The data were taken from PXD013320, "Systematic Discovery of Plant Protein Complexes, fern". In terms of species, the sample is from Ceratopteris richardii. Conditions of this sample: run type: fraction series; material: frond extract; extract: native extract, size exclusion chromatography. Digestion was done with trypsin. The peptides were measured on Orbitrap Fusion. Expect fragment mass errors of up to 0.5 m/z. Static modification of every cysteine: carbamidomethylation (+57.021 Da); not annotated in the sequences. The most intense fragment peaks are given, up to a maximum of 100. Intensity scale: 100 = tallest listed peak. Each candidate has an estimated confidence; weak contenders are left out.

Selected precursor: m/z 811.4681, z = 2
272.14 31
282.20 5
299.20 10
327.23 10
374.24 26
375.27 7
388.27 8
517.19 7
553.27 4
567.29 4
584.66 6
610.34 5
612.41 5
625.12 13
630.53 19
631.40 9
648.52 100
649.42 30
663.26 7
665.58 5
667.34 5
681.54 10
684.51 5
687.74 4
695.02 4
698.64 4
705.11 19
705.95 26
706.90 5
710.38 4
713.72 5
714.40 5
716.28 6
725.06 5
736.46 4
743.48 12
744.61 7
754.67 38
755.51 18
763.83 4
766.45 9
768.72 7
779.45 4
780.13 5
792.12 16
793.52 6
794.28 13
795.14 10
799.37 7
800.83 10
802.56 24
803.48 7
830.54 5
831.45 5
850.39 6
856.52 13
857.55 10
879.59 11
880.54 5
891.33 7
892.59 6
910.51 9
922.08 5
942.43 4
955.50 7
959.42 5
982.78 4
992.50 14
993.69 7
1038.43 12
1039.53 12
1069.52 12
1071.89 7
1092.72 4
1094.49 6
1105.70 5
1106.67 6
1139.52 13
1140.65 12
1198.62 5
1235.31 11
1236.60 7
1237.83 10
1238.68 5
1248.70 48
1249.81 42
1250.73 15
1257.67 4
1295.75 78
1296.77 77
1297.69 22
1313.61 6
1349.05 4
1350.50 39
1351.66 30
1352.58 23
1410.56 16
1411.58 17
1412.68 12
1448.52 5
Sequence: AAALPEGGVLLLENVR
P(correct): 0.99
Modifications: none
Molecular formula: C72H124N20O22
Theoretical neutral mass: 1620.9199 Da
Error: +1.1 ppm
Explained intensity: 37%
Bonds covered: 11 of 15
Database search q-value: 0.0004
Protein match: Phosphoglycerate kinase (KP509_10G038000, A0A8T2U0V9)
Protein positions: 203-218
Observed mass: 1620.922 Da
Order taken from the database: N14-R16
Peaks accounted for: a4 (299.20); b4 (327.23); y3 (388.27); y4 (517.19); b6 (553.27); b7 (610.34); y5-H2O (612.41); y5 (630.53); y5 M+1 (631.40); y12++ (648.52); b8 (667.34); y13++ (705.11); y6 (743.48); y6 M+1 (744.61); b9 (766.45); parent-H2O++ (802.56); y7 (856.52); b10 (879.59); b10 M+1 (880.54); y8 (955.50); b11 (992.50); b11 M+1 (993.69); y10 (1069.52); b12 (1105.70); y11 (1198.62); y12 (1295.75); y12 M+1 (1296.77)